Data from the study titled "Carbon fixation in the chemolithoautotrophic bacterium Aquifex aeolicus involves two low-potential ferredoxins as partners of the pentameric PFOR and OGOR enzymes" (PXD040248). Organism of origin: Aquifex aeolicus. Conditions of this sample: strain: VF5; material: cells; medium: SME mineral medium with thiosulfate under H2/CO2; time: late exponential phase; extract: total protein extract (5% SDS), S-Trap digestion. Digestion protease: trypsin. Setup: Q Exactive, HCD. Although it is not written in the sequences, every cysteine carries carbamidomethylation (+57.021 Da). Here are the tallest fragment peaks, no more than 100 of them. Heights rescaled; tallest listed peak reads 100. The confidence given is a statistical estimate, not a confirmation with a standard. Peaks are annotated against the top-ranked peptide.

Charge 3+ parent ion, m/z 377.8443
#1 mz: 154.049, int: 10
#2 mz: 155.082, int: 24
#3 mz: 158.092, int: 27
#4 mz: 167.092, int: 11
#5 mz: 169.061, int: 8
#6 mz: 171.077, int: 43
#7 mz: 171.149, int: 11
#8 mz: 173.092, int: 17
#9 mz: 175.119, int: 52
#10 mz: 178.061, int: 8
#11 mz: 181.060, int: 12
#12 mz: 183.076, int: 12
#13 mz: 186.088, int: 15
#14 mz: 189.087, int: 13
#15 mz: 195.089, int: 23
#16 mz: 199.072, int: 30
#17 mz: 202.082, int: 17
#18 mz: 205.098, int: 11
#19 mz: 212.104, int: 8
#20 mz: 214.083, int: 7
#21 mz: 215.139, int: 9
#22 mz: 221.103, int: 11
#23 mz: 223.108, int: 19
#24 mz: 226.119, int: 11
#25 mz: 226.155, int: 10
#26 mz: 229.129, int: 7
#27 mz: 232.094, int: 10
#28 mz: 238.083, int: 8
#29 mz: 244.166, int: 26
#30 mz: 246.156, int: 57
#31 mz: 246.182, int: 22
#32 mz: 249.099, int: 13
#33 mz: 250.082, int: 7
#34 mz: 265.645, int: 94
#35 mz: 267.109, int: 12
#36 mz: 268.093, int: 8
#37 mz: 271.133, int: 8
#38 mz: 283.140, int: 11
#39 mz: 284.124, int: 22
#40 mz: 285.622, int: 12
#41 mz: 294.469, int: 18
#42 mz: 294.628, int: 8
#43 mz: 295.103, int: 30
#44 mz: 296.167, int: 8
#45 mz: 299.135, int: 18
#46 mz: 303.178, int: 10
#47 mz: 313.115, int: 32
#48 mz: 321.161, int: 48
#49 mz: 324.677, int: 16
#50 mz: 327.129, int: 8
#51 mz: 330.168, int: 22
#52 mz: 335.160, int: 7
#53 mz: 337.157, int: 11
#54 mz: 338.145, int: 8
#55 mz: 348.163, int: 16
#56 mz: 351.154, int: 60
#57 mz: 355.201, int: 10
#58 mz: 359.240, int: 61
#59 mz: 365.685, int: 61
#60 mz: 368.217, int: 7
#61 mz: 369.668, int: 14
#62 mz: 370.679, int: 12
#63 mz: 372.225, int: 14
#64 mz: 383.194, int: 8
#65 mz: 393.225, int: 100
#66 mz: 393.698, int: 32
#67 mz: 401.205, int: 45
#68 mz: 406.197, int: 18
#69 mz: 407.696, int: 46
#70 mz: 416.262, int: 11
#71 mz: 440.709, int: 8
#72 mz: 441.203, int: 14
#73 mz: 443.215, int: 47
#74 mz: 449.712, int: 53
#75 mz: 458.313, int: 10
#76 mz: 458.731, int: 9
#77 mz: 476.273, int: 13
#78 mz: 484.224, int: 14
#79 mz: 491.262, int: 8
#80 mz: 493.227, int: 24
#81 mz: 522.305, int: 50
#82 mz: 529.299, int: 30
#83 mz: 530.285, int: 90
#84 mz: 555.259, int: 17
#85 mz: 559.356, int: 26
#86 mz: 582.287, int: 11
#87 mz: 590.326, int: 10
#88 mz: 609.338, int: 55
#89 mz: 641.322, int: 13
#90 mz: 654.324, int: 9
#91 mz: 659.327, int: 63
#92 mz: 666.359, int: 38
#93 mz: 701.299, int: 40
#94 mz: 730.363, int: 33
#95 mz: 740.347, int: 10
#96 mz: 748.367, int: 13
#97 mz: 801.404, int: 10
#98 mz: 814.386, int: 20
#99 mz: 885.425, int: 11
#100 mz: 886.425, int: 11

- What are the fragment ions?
  y1 = 175.119; y2 = 246.156; y3 = 393.225; y4 = 530.285; y4++ = 265.645; y5 = 659.327; y5++ = 330.168; y6 = 730.363; y6++ = 365.685; y7 = 801.404; y7++ = 401.205; y1-NH3 = 158.092; y2-NH3 = 229.129; y5-H2O = 641.322; y5-H2O++ = 321.161; y8-NH3++ = 449.712; y9-NH3++ = 493.227; b2-H2O = 199.072; b3-H2O = 313.115; a2 = 189.087; internal AEH = 338.145

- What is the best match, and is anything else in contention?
    ESNAAEHFAR	99%

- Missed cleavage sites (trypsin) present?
  None.

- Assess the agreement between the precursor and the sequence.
  The expected m/z is 377.8441, making the error +0.5 ppm.